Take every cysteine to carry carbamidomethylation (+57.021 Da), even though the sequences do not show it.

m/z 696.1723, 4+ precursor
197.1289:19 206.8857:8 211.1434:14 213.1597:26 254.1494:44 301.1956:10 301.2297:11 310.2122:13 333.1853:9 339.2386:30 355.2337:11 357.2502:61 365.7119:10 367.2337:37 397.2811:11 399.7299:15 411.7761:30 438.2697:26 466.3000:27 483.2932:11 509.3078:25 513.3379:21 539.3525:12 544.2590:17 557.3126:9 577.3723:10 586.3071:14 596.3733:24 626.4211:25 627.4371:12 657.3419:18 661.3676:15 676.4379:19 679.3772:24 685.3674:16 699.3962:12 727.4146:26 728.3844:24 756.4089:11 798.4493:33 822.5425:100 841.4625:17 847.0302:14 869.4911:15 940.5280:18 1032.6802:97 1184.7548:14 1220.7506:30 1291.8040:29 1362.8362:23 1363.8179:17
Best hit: VIIAAAGMAAALPGVIAASTPLPVIGVPIK
Match probability: 99%
Chemical formula: C130H225N31O33S
Error: -0.0 ppm
Matched intensity: 72%
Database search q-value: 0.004
Protein: N5-carboxyaminoimidazole ribonucleotide mutase (purE, D8DXG5)
Position in protein: 60-89
Measured neutral mass: 2780.660 Da
Residues the ladder does not order: V1-I2, I3-A4, L12-I16, S19-T20, P21-L22, P23-V24, G26-V27, P28-K30
Labelled peaks:
internal PV 197.13
internal LP 211.14
b2 213.16
internal PGV 254.15
internal LPV 310.21
y3-H2O 339.24
internal VIAA 355.23
y3 357.25
internal LPGV 367.23
b4 397.28
y8²⁺ 411.78
internal PGVIA 438.27
internal PVIGV 466.30
internal PGVIAA 509.31
y5 513.34
b6 539.35
internal PLPVIG 577.37
b7 596.37
y6 626.42
b8 727.41
b9 798.45
y8 822.54
b10 869.49
b11 940.53
y10 1032.68
y12 1220.75
y13 1291.80
y14 1362.84

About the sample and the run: The sample material stems from Segatella baroniae B14. Sample details: strain: B14; material: cells; medium: M2-B. Proteins were digested with trypsin. The spectra come from Q Exactive HF, and fragmentation was by HCD.